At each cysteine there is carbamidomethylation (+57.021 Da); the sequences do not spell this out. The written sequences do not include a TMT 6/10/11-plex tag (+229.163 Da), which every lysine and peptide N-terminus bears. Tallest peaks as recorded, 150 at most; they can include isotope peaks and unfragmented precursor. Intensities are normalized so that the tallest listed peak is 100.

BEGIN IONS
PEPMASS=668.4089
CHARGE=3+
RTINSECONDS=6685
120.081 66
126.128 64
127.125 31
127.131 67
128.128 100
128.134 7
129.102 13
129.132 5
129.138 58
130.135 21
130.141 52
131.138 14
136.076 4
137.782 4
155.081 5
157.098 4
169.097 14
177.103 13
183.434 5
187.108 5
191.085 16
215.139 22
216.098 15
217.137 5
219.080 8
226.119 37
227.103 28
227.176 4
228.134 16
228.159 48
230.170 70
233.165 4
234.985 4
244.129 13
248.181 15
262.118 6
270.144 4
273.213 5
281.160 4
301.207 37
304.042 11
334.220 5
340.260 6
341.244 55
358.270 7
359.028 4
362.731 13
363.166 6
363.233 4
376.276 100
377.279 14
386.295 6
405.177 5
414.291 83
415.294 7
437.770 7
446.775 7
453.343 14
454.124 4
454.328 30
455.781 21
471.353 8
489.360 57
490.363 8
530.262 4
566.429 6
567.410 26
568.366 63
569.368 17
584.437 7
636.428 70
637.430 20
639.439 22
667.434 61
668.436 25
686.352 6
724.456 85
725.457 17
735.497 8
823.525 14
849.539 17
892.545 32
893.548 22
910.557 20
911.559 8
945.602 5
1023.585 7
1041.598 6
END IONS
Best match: ALPGVGVSMLNVFLK
Chance of being right: 0.99
Not ruled out: nothing close
Molecular formula: C88[13C]8H161N19[15N]2O22S | Share of listed intensity explained: 72% | Bond coverage: 12 of 14 | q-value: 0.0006 | Protein match: Cytochrome c oxidase subunit 6A1, mitochondrial (Cox6a1, P43024) | Protein's organism: Mus musculus | Precursor neutral mass: 2002.205 Da | Specificity: one end was not made by the enzyme | Order not shown by the fragments: P3-G4, V5-G6
Peaks accounted for: 120.08 (imm. F) | 126.13 (tag reporter) | 127.13 (tag reporter) | 127.13 (tag reporter) | 128.13 (tag reporter) | 128.13 (tag reporter) | 129.10 (internal-GV-CO) | 129.13 (tag reporter) | 129.14 (tag reporter) | 130.14 (tag reporter) | 130.14 (tag reporter) | 131.14 (tag reporter) | 155.08 (internal-PG) | 157.10 (internal-GV) | 169.10 (internal-VS-H2O) | 187.11 (internal-VS) | 191.09 (internal-SM-CO) | 219.08 (internal-SM) | 226.12 (internal-GVS-H2O) | 228.13 (internal-LN) | 230.17 (cleaved tag) | 244.13 (internal-GVS) | 273.21 (a1) | 301.21 (b1) | 376.28 (y1) | 377.28 (y1 13C) | 386.30 (a2) | 414.29 (b2) | 415.29 (b2 13C) | 489.36 (y2) | 490.36 (y2 13C) | 568.37 (b4) | 569.37 (b4 13C) | 636.43 (y3) | 637.43 (y3 13C) | 724.46 (b6) | 725.46 (b6 13C) | 735.50 (y4) | 823.53 (b7) | 849.54 (y5) | 892.55 (b8-H2O) | 893.55 (b8-H2O 13C) | 910.56 (b8) | 911.56 (b8 13C) | 945.60 (y6-NH3) | 1023.59 (b9-H2O) | 1041.60 (b9)

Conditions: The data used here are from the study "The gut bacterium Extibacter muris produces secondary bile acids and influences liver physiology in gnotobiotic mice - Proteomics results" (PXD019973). Sampled organism(s): Mus musculus. Sample details: material: liver. Protease for the digest: trypsin. Analysis was carried out on Q Exactive HF.